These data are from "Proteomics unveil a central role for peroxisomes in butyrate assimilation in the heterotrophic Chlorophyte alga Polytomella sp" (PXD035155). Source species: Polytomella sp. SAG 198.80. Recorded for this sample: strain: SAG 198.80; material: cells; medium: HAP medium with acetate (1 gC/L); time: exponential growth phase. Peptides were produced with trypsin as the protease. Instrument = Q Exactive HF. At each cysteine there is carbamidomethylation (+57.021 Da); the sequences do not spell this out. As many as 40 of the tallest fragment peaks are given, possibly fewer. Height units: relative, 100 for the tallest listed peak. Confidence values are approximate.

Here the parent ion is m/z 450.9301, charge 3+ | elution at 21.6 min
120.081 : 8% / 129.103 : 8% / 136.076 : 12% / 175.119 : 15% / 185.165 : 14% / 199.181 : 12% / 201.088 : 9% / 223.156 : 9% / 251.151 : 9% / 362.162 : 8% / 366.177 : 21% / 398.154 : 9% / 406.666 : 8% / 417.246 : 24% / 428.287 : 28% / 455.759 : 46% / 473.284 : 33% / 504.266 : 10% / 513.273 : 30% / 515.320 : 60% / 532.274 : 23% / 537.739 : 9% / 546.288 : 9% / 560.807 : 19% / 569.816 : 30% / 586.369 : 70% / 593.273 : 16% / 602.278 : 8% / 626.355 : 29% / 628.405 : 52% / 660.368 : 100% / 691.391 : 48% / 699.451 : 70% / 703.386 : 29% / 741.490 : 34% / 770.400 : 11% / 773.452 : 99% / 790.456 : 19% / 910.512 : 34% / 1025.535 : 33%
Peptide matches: {"VLIDHIKDLER": "99%"}
Chemical formula: C60H103N17O18; Mass error: +1.3 ppm; Explained intensity: 49%; Bonds covered: 9 of 10; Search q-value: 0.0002; Protein: Clathrin heavy chain (PPAR00522_LOCUS12783, A0A7S0V4E8); Location: 1090-1100; Measured neutral mass: 1349.768 Da
Marked peaks: y1 (175.119); a2 (185.165); int. HI-CO (223.156); int. HI (251.151); int. IDH (366.177); y3 (417.246); y7^2 (455.759); y8-H2O^2 (504.266); y8^2 (513.273); y4 (532.274); y9-H2O^2 (560.807); y9^2 (569.816); y10^2 (626.355); y5 (660.368); y6 (773.452); y7 (910.512); y8 (1025.535)